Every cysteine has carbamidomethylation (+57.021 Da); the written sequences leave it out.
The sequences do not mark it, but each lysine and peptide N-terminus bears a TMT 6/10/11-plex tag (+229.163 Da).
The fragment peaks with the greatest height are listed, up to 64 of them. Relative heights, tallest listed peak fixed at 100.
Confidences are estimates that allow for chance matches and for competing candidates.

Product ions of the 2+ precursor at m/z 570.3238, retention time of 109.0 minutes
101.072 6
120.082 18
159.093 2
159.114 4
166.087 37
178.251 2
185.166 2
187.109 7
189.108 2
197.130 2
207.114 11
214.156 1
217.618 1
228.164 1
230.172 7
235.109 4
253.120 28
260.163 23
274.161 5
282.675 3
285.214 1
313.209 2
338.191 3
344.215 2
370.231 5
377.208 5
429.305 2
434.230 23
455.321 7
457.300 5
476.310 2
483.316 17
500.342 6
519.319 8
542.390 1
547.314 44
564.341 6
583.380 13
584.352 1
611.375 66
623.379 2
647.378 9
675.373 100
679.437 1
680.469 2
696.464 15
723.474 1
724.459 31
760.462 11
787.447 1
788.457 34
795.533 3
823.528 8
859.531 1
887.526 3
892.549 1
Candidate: M(+15.99)GLQIVSF [0.99]
Modifications: oxidation on M1 | Calculated monoisotopic mass: 1138.6259 Da | Precursor mass error: +6.2 ppm | Intensity explained: 78% | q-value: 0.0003 | Protein match: Band 7 protein (Dhaf_3314, B8G2I2) | Position in protein: 176-183 | Cleavage: one end was not made by the enzyme
Fragment assignments: 101.072 [imm(Q)], 120.082 [imm(F)], 159.114 [internal-VS-CO], 166.087 [y1], 187.109 [internal-VS], 230.172 [tag ion], 235.109 [y2-H2O], 253.120 [y2], 370.231 [b2-CH4SO], 377.208 [b1], 434.230 [b2], 483.316 [b3-CH4SO], 519.319 [a3], 547.314 [b3], 611.375 [b4-CH4SO], 647.378 [a4], 675.373 [b4], 724.459 [b5-CH4SO], 760.462 [a5], 788.457 [b5], 823.528 [b6-CH4SO], 859.531 [a6], 887.526 [b6]

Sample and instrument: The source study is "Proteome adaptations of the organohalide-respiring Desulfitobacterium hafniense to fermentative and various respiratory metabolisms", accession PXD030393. Source species: Desulfitobacterium hafniense DCB-2. Recorded for this sample: strain: DCB-2; material: cells; extract: OFF-Gel peptide fraction; fraction: 07. Proteins were subjected to digestion with trypsin. Fragmentation: HCD; instrument: Orbitrap Fusion Lumos.